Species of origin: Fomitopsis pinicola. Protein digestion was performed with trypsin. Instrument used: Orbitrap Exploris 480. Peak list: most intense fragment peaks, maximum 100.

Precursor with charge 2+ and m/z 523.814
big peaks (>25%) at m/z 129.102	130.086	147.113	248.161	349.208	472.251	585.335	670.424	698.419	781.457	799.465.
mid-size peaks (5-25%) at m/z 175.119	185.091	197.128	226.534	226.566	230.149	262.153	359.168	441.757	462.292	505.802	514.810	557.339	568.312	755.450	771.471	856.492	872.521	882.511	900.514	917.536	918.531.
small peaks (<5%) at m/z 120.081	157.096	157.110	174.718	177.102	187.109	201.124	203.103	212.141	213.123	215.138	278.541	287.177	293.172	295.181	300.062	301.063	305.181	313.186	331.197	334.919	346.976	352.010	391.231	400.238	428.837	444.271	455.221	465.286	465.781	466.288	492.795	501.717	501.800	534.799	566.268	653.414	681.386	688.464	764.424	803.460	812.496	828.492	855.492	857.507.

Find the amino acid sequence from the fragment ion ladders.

Charge 2+ and m/z 523.814 put the neutral mass of the precursor at 1045.613 Da.

y series, read from the C-terminus, beginning at water plus a proton (19.018):
y1 147.113: +128.095 = K
y2 248.161: +101.048 = T
y3 349.208: +101.047 = T
y4 462.292: +113.084 = L/I
y6 688.464: +226.172 = a mass that would fit L/I + L/I
Subtract the last y ion from the whole peptide (MH+): 358.16 = a stretch that the mass alone does not identify

b ions, from the N-terminus, starting at a proton (1.007):
b 359.168: +358.161 = a stretch that the mass alone does not identify
b 472.251: +113.083 = L/I
b 585.335: +113.084 = L/I
b 698.419: +113.084 = L/I
b 799.465: +101.046 = T
b 900.514: +101.049 = T
What remains between the final b ion and the whole peptide (MH+, less water)? 128.10 = K

From these steps alone: [gap 358.161]LLLTTK. L stands for leucine or isoleucine, which have the same mass.

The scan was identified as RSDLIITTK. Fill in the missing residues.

RSD accounts for the 358.161 gap (calc. 358.160).
The whole peptide comes to 1045.613 Da, against 1045.613 measured.

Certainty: firm
What each peak is:
129.102,y1-H2O
130.086,y1-NH3
147.113,y1
185.091,internal-TT-H2O
197.128,internal-IT-H2O
203.103,internal-TT
215.138,internal-IT
230.149,y2-H2O
248.161,y2
293.172,b5^2+
331.197,y3-H2O
349.208,y3
359.168,b3
391.231,b7-H2O^2+
400.238,b7^2+
441.757,b8-H2O^2+
455.221,b4-NH3
462.292,y4
472.251,b4
514.810,p-H2O^2+
557.339,a5
568.312,b5-NH3
585.335,b5
670.424,a6
688.464,y6
698.419,b6
771.471,a7
781.457,b7-H2O
799.465,b7
872.521,a8
882.511,b8-H2O
900.514,b8